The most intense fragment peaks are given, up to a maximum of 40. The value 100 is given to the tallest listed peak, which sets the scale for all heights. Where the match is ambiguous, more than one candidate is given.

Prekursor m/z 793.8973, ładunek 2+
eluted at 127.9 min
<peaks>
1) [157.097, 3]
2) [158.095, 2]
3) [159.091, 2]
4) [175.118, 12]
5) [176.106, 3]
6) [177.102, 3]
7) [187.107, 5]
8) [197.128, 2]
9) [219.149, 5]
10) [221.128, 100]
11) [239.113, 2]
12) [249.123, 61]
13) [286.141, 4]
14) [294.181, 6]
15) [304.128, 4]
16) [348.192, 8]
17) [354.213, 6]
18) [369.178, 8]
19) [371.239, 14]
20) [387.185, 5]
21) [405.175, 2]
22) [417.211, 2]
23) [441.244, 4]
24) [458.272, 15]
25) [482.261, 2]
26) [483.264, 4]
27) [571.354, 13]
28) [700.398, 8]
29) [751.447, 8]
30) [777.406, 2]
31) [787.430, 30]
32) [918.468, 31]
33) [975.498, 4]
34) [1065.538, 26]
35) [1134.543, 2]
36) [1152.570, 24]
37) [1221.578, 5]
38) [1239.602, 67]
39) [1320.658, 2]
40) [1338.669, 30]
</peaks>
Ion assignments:
175.118,y(1)+
187.107,VS internal
197.128,PV internal
221.128,a(2)+
249.123,b(2)+
348.192,b(3)+
354.213,y(3)-NH3+
371.239,y(3)+
417.211,b(4)-H2O+
441.244,y(4)-NH3+
458.272,y(4)+
571.354,y(5)+
700.398,y(6)+
787.430,y(7)+
918.468,y(8)+
1065.538,y(9)+
1152.570,y(10)+
1239.602,y(11)+
1320.658,y(12)-H2O+
1338.669,y(12)+
Leading candidate: TFVSSFMSELSPVR
Certainty: 99%
Elemental formula: C71H111N17O22S
Precursor error: -0.6 ppm
Intensity explained: 86%
Cleavages seen: 11 of 13
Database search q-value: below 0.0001
Residues whose order the peaks leave open: T1-F2, P12-V13

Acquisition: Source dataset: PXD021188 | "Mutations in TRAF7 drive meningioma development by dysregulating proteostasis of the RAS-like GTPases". In terms of species, the sample is from Homo sapiens. Conditions of this sample: material: primary meningeal cells; extract: tryptic digest, total proteome. Proteins were digested with trypsin. The instrument used was Q Exactive HF.